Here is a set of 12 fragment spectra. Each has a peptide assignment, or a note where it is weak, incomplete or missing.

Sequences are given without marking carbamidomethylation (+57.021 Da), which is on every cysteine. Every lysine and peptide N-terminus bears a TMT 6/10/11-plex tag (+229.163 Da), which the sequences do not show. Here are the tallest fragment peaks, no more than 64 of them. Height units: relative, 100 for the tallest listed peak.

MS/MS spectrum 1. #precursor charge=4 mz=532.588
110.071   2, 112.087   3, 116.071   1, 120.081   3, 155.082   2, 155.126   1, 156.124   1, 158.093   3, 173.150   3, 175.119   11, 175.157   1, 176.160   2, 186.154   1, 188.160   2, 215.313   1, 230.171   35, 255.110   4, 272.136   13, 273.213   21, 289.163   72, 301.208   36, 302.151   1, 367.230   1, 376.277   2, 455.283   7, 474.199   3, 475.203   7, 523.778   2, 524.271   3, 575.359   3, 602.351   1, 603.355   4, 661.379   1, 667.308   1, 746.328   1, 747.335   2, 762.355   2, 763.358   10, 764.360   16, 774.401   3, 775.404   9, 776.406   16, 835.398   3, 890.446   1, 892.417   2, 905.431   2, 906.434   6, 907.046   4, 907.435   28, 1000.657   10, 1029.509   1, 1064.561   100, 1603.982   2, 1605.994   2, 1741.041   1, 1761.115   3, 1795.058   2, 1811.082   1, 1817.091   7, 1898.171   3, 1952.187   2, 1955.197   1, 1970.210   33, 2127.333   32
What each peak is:
376.277: y1
1761.115: y9
367.230: b1
2127.333: p
110.071: immonium H
230.171: cleaved tag
Candidate: HAEKIEEVKK
Confidence: uncertain, 60%

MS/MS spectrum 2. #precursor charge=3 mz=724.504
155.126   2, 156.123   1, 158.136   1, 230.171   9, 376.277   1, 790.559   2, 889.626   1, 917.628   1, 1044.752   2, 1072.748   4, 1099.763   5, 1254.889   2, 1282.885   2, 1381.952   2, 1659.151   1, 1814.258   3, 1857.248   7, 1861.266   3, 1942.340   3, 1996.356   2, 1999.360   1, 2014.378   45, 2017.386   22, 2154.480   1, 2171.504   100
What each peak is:
376.277: y1
790.559: y3
889.626: y4
1099.763: y6
1072.748: b3
1282.885: b5
1381.952: b6
1044.752: a3
1254.889: a5
2171.504: p
230.171: cleaved tag
Candidate: QKKPLVGKK
Confidence: probable, 90%
Modified residues: only the fixed ones
Protein's organism: Homo sapiens
Order not shown by the fragments: Q1-K3, P4-L5, G7-K8

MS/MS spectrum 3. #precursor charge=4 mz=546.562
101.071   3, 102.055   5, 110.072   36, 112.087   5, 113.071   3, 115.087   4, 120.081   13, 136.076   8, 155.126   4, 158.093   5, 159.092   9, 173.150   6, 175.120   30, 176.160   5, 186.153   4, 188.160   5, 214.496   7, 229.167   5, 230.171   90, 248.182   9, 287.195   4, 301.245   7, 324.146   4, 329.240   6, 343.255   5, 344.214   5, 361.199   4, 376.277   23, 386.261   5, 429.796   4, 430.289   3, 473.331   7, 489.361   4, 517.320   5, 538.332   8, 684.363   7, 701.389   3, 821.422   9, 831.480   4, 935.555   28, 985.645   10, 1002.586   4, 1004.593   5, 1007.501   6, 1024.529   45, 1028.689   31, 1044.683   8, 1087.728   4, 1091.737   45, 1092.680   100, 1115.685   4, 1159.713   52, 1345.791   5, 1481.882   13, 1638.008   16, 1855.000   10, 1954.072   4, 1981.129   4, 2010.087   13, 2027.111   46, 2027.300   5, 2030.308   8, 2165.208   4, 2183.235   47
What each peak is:
175.120: y1
701.389: y5
1024.529: y7
1855.000: y13
329.240: b1
430.289: b2
517.320: b3
1044.683: b6
1159.713: b7
1345.791: b8
158.093: y1-NH3
684.363: y5-NH3
821.422: y6-NH3
1007.501: y7-NH3
301.245: a1
2183.235: p
110.072: immonium H
112.087: immonium R-NH3
159.092: immonium W
230.171: cleaved tag
Candidate: VTSLGKDWHRPCLR
Confidence: secure, 99%
Modified residues: only the fixed ones
Protein's organism: Homo sapiens
Order not shown by the fragments: L4-K6, R10-L13

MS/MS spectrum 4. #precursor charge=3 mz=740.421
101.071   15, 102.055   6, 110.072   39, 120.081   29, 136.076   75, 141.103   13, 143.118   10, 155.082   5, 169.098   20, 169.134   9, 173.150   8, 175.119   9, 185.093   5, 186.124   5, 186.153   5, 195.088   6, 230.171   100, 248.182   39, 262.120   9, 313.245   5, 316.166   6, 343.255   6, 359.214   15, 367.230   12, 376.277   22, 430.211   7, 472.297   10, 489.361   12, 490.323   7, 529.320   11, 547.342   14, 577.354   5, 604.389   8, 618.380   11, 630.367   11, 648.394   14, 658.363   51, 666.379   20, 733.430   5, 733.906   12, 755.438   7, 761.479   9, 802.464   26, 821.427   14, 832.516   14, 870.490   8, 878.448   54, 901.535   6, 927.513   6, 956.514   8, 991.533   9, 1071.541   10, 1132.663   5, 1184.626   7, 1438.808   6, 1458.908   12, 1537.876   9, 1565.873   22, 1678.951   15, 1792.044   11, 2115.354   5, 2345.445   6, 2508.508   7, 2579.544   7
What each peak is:
376.277: y1
489.361: y2
604.389: y3
733.430: y4
870.490: y5
927.513: y6
343.255: b1
490.323: b2
648.394: b4
761.479: b5
832.516: b6
102.055: immonium E
110.072: immonium H
120.081: immonium F
136.076: immonium Y
230.171: cleaved tag
Candidate: IFASIAPSIYGHEDIK
Confidence: secure, 98%
Modified residues: only the fixed ones
Protein's organism: Homo sapiens
Order not shown by the fragments: A3-S4, P7-Y10

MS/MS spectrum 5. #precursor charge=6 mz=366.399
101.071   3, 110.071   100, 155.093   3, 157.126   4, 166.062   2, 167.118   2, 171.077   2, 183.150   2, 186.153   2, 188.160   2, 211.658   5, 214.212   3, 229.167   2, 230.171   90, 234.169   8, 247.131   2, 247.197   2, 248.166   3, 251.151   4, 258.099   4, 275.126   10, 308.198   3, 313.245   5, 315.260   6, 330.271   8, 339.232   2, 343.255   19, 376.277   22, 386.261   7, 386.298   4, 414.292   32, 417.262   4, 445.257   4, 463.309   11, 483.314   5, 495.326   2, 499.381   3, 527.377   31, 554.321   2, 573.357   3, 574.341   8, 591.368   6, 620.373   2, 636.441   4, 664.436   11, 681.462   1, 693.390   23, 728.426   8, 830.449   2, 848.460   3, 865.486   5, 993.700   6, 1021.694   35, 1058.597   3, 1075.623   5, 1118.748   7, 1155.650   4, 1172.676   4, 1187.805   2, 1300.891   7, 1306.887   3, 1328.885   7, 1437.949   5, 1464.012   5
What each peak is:
376.277: y1
463.309: y2
591.368: y3
728.426: y4
865.486: y5
1075.623: y7
1172.676: y8
343.255: b1
414.292: b2
527.377: b3
664.436: b4
1021.694: b5
1118.748: b6
1328.885: b8
573.357: y3-H2O
574.341: y3-NH3
848.460: y5-NH3
1058.597: y7-NH3
1155.650: y8-NH3
315.260: a1
386.298: a2
499.381: a3
636.441: a4
993.700: a5
1300.891: a8
247.131: internal-HH-CO
251.151: internal-LH
275.126: internal-HH
308.198: internal-PPL
445.257: internal-PPLH
495.326: internal-HK
101.071: immonium Q
110.071: immonium H
230.171: cleaved tag
Candidate: LALHKPPLHHQSK
Confidence: secure, 99%
Modified residues: only the fixed ones
Protein's organism: Homo sapiens
Order not shown by the fragments: P7-L8

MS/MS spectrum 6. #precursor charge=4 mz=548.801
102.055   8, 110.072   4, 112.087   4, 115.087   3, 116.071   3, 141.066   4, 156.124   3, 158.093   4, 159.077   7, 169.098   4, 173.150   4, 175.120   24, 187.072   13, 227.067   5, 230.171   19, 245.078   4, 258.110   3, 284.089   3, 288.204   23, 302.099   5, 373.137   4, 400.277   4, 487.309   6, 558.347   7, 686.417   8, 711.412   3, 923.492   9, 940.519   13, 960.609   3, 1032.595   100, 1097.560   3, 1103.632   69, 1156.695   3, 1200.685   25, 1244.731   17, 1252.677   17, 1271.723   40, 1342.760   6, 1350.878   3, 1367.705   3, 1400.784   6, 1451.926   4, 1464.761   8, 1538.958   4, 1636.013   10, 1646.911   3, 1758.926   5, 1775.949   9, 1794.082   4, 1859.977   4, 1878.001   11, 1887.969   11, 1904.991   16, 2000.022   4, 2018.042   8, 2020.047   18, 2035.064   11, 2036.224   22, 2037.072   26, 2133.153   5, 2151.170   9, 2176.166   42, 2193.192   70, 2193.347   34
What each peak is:
175.120: y1
288.204: y2
1252.677: y8
1367.705: y9
1464.761: y10
940.519: b6
1646.911: b10
1775.949: b11
1904.991: b12
158.093: y1-NH3
711.412: b4-NH3
923.492: b6-NH3
1758.926: b11-NH3
1887.969: b12-NH3
102.055: immonium E
112.087: immonium R-NH3
230.171: cleaved tag
Candidate: RGERPDYKGEEELR
Confidence: secure, 99%
Modified residues: only the fixed ones
Protein's organism: Homo sapiens
Order not shown by the fragments: R1-R4, Y7-E10

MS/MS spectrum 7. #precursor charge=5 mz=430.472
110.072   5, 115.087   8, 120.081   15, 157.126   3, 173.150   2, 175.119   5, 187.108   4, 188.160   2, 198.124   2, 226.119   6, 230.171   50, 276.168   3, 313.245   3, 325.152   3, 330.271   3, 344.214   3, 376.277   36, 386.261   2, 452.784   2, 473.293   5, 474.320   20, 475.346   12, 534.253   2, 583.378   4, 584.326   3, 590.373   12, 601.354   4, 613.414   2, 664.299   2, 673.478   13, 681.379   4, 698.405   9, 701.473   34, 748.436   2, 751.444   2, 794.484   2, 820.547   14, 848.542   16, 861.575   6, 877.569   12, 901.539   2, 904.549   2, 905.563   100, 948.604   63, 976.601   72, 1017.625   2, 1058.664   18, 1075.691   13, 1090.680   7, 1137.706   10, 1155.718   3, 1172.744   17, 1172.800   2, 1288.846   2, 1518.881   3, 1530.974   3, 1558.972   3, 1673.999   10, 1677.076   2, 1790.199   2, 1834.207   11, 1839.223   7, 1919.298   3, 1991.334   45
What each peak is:
376.277: y1
475.346: y2
590.373: y3
474.320: y4²⁺
1075.691: y5
1172.744: y6
344.214: b1
701.473: b2
848.542: b3
905.563: b4
976.601: b5
1558.972: b8
1673.999: b9
1058.664: y5-NH3
1155.718: y6-NH3
673.478: a2
820.547: a3
877.569: a4
948.604: a5
1530.974: a8
198.124: internal-PQ-CO
226.119: internal-PQ
473.293: internal-KD
583.378: internal-PQK
601.354: internal-QKD
698.405: internal-PQKD
120.081: immonium F
230.171: cleaved tag
Candidate: NKFGAPQKDVK
Confidence: secure, 99%
Modified residues: only the fixed ones
Protein's organism: Homo sapiens
Order not shown by the fragments: none

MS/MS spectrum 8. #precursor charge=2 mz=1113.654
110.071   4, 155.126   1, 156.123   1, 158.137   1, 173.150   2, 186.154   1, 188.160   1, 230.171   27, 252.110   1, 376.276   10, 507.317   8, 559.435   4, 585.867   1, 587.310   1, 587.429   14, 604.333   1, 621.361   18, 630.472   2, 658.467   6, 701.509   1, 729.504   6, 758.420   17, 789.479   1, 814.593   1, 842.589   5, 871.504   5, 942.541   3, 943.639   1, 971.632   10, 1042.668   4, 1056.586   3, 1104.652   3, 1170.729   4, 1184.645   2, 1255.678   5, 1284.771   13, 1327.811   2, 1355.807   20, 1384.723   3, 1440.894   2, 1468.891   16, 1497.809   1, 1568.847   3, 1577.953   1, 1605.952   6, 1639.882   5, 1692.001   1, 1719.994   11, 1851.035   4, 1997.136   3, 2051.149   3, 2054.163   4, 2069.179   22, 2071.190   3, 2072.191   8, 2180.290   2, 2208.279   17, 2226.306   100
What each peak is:
376.276: y1
507.317: y2
621.361: y3
758.420: y4
871.504: y5
942.541: y6
1056.586: y7
1184.645: y8
1255.678: y9
1384.723: y10
1497.809: y11
1568.847: y12
1639.882: y13
587.429: b1
658.467: b2
729.504: b3
842.589: b4
971.632: b5
1042.668: b6
1170.729: b7
585.867: b7²⁺
1284.771: b8
1355.807: b9
1468.891: b10
1605.952: b11
1719.994: b12
1851.035: b13
604.333: y3-NH3
559.435: a1
630.472: a2
701.509: a3
814.593: a4
943.639: a5
1327.811: a9
1440.894: a10
1577.953: a11
1692.001: a12
1104.652: p-H2O²⁺
2226.306: p
252.110: internal-HN
110.071: immonium H
230.171: cleaved tag
Candidate: KAALEAQNALHNMK
Confidence: secure, 99%
Modified residues: only the fixed ones
Protein's organism: Homo sapiens
Order not shown by the fragments: none

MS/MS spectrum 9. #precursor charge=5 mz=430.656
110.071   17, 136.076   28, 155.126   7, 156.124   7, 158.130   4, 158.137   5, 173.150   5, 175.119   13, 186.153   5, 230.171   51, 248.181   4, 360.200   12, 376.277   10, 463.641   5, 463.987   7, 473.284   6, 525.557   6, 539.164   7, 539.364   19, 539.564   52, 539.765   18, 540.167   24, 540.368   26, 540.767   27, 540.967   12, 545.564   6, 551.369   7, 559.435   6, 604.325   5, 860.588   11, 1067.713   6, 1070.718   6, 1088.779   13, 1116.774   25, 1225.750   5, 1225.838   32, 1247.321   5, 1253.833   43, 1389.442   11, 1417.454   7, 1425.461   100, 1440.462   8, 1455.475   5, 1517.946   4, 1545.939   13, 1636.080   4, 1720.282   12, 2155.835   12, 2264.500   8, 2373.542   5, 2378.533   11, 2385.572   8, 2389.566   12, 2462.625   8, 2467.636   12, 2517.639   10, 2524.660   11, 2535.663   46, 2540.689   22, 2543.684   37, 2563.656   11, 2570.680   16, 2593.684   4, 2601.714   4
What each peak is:
175.119: y1
360.200: y3
473.284: y4
604.325: y5
1116.774: b4
1253.833: b5
1545.939: b7
559.435: a1
1088.779: a4
1225.838: a5
1517.946: a7
110.071: immonium H
136.076: immonium Y
230.171: cleaved tag
Candidate: KATKHYEMLANR
Confidence: secure, 99%
Modified residues: only the fixed ones
Protein's organism: Homo sapiens
Order not shown by the fragments: K1-K4, Y6-E7, A10-N11

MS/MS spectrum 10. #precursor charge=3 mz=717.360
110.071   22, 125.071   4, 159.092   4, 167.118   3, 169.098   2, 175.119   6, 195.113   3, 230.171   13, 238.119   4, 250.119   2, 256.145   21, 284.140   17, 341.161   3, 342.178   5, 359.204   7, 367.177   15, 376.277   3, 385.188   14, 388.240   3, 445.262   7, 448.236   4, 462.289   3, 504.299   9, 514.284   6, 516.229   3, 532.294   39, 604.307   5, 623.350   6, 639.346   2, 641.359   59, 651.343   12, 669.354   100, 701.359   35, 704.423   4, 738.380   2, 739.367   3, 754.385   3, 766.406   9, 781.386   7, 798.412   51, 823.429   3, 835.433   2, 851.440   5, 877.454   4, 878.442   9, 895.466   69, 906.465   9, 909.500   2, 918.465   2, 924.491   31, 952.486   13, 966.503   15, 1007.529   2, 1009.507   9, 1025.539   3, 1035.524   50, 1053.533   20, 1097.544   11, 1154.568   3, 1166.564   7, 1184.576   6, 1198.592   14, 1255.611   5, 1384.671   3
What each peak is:
175.119: y1
359.204: y3
604.307: y6
701.359: y7
798.412: y8
895.466: y9
448.236: y9²⁺
966.503: y10
1097.544: y11
1198.592: y12
1384.671: y13
388.240: b2
445.262: b3
532.294: b4
669.354: b5
766.406: b6
952.486: b7
1053.533: b8
1184.576: b9
1255.611: b10
342.178: y3-NH3
781.386: y8-NH3
877.454: y9-H2O
878.442: y9-NH3
514.284: b4-H2O
651.343: b5-H2O
1035.524: b8-H2O
1166.564: b9-H2O
504.299: a4
641.359: a5
924.491: a7
1025.539: a8
167.118: internal-PP-CO
169.098: internal-AP
195.113: internal-PP
256.145: internal-PW-CO
284.140: internal-PW
367.177: internal-PWT-H2O
385.188: internal-PWT
516.229: internal-PWTM
110.071: immonium H
159.092: immonium W
230.171: cleaved tag
Candidate: GTGSHPWTMAPPPGSTPSR
Confidence: secure, 99%
Modified residues: only the fixed ones
Protein's organism: Homo sapiens
Order not shown by the fragments: G1-T2, G14-T16, P17-S18

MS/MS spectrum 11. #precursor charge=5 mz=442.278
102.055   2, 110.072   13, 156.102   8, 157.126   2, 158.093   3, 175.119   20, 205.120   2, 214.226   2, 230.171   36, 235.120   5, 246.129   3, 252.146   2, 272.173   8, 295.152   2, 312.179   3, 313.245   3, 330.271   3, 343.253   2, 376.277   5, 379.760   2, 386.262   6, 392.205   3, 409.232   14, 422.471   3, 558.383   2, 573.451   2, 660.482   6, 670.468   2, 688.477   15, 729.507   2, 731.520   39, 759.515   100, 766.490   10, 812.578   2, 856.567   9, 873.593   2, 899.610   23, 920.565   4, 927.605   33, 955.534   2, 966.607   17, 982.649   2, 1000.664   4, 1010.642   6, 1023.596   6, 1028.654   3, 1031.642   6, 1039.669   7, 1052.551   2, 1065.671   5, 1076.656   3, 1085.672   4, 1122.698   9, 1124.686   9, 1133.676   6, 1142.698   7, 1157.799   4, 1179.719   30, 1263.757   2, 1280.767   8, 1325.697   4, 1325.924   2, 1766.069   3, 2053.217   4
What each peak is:
376.277: y1
1179.719: y6
899.610: b4
1028.654: b5
1010.642: b5-H2O
102.055: immonium E
230.171: cleaved tag
Candidate: KLQAEVAEM(ox)KK
Confidence: probable, 90%
Modified residues: oxidation on M9
Protein's organism: Homo sapiens
Order not shown by the fragments: K1-A4, V6-K10

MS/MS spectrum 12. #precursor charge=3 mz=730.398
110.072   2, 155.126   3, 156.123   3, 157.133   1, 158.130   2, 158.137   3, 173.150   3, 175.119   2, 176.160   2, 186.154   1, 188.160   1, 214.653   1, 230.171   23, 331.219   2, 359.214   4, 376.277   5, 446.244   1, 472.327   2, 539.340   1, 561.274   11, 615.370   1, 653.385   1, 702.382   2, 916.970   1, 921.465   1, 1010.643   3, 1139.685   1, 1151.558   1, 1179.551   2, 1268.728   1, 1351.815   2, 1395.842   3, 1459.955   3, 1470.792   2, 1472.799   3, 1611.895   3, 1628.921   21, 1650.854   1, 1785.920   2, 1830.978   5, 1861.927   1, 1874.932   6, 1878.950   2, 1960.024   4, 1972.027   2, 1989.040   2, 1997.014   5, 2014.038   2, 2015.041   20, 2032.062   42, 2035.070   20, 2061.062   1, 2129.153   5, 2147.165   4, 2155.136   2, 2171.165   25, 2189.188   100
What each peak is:
376.277: y1
539.340: y2
653.385: y3
1010.643: y4
1139.685: y5
1268.728: y6
1628.921: y9
1830.978: y11
359.214: b1
446.244: b2
561.274: b3
921.465: b6
1179.551: b8
1650.854: b10
1611.895: y9-NH3
331.219: a1
1151.558: a8
2189.188: p
230.171: cleaved tag
Candidate: ESDGFREEKNYK
Confidence: secure, 99%
Modified residues: only the fixed ones
Protein's organism: Homo sapiens
Order not shown by the fragments: G4-R6

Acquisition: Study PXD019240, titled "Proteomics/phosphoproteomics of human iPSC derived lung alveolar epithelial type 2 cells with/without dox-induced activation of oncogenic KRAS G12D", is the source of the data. Taxon: Homo sapiens. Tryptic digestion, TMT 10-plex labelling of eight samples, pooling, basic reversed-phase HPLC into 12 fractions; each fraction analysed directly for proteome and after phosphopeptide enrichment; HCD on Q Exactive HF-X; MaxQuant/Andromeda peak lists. Digest: trypsin. Recorded on Q Exactive HF-X. The peak lists were processed by MaxQuant, which moves fragments of known charge to their 1+ m/z.